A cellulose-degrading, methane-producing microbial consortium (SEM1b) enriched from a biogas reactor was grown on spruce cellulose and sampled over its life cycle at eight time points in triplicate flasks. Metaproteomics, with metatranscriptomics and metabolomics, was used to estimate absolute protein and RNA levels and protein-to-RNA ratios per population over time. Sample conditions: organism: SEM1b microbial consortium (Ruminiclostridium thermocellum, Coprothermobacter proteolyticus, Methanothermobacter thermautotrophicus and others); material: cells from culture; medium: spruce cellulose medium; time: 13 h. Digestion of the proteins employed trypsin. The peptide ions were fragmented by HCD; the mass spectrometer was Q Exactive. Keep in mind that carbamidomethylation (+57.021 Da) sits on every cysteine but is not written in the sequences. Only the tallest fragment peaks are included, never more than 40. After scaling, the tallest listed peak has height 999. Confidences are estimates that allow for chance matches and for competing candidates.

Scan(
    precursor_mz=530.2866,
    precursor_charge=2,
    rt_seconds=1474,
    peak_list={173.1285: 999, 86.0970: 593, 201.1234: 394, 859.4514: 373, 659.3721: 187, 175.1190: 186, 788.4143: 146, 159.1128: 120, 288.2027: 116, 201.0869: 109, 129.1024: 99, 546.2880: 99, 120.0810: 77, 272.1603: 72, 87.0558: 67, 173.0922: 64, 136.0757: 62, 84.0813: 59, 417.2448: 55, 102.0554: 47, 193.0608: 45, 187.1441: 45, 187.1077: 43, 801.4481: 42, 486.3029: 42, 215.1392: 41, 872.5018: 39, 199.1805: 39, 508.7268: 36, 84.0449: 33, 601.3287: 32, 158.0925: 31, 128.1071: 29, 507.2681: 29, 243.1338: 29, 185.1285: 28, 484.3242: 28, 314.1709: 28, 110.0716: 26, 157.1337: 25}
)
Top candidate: SLAELEEIR [0.99]
Molecular formula: C45H78N12O17 | Error: -2.0 ppm | Explained intensity: 79% | From protein: Ferredoxin (Cthe_0340, A3DC99) | Protein positions: 3-11 | Measured neutral mass: 1058.559 Da | Order taken from the database: S1-L2
Peaks accounted for: y1 +R 175.1190 | y2 +I 288.2027 | y3 +E 417.2448 | y4 +E 546.2880 | y5 +L 659.3721 | y6 +E 788.4143 | y7 +A 859.4514 | b2 +SL 201.1234 | b3 +A 272.1603 | y1-NH3 158.0925 | a2 173.1285 | internal LA-CO 157.1337 | internal AE-CO 173.0922 | internal LA 185.1285 | internal AE 201.0869 | internal EL-CO 215.1392 | internal EL 243.1338 | internal LAE 314.1709 | E-H2O immonium 84.0449 | L/I immonium 86.0970 | E immonium 102.0554